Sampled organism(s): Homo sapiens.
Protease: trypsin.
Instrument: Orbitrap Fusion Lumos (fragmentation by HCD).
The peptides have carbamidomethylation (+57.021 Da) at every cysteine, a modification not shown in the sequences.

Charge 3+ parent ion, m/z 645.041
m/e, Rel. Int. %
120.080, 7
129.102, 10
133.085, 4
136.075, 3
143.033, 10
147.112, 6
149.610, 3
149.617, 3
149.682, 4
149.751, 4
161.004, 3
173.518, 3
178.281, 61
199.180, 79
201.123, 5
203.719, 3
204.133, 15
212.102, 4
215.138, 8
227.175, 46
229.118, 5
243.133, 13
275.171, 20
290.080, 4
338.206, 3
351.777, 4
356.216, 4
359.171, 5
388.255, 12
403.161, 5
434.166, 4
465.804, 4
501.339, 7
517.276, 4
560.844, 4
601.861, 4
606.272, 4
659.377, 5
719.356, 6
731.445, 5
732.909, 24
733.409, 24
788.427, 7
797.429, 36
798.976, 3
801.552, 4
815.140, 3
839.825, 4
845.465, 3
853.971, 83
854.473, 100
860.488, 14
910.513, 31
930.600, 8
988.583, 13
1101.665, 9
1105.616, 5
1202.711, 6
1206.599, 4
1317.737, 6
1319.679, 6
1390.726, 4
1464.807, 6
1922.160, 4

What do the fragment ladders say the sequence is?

A neutral mass of 1932.101 Da follows from the precursor at m/z 645.041 with charge 3+.

Take water plus a proton (19.018) as the start and read the y series from the C-terminus:
y1 147.112: +128.094 = K
y2 204.133: +57.021 = G
y3 275.171: +71.038 = A
y4 388.255: +113.084 = L/I
y5 501.339: +113.084 = L/I
y7 731.445: +230.106 = possibly E + T, or M + V
y8 860.488: +129.043 = E
y9 988.583: +128.095 = K
y10 1101.665: +113.082 = L/I
y11 1202.711: +101.046 = T
y12 1317.737: +115.026 = D
y13 1464.807: +147.070 = F
Last y ion to whole peptide (MH+): 468.30 = an unread stretch

Combined: [gap 468.30]FDTLKE[gap 230.106]LLAGK. These steps give only the mass of each gap. L = Leu or Ile.

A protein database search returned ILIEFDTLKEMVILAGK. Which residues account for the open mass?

ILIE accounts for the 468.30 gap (calc. 468.295).
MV accounts for the 230.106 gap (calc. 230.109).
The peptide's calculated mass is 1932.101 Da.

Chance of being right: 0.99
Ion assignments:
m/z 120.080: imm(F)
m/z 129.102: y1-H2O
m/z 147.112: y1
m/z 199.180: a2
m/z 204.133: y2
m/z 215.138: internal TL
m/z 227.175: b2
m/z 243.133: internal IE
m/z 275.171: y3
m/z 338.206: internal LIE-H2O
m/z 356.216: internal LIE
m/z 388.255: y4
m/z 501.339: y5
m/z 601.861: y11++
m/z 659.377: y12++
m/z 731.445: y7
m/z 732.909: y13++
m/z 733.409: y13++ isotope
m/z 788.427: y14-H2O++
m/z 797.429: y14++
m/z 845.465: y15-NH3++
m/z 853.971: y15++
m/z 854.473: y15++ isotope
m/z 860.488: y8
m/z 910.513: y16++
m/z 988.583: y9
m/z 1101.665: y10
m/z 1202.711: y11
m/z 1317.737: y12
m/z 1464.807: y13